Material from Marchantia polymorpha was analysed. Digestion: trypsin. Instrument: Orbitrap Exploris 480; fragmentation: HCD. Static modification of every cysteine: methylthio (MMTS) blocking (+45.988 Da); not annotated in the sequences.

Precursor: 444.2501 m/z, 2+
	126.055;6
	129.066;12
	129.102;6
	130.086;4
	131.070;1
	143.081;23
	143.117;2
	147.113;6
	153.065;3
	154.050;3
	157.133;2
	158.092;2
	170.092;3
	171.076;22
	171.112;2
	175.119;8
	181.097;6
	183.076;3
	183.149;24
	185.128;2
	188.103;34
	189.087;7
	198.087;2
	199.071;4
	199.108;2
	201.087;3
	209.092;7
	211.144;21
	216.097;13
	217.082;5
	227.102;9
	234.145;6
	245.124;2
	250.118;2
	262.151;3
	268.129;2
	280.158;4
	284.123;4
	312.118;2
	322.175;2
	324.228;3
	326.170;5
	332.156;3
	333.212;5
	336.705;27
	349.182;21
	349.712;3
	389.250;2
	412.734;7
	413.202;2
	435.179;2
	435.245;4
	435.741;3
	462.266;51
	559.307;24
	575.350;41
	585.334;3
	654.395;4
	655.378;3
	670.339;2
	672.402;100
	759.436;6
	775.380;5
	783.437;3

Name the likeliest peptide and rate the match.
NTPLISSR (99%)

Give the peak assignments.
158.092  y1-NH3
171.112  int. TP-CO
175.119  y1
181.097  int. TP-H2O
183.149  int. PL-CO
188.103  a2
198.087  b2-H2O
199.071  b2-NH3
199.108  int. TP
211.144  int. PL
216.097  b2
245.124  y2-NH3
262.151  y2
324.228  int. PLI
332.156  y3-NH3
336.705  y6++
349.182  y3
435.245  prec-H2O++
435.741  prec-NH3++
462.266  y4
575.350  y5
654.395  y6-H2O
655.378  y6-NH3
672.402  y6

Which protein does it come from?
alanine--glyoxylate transaminase (Mp_1g21010, A0AAF6ASH8), residues 394 to 401; the same sequence is also encoded elsewhere (other genes: 1).

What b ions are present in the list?
b2.

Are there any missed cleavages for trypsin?
No site was missed.

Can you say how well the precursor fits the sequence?
The theoretical value, m/z 444.2509, yields a relative error of -1.8 ppm.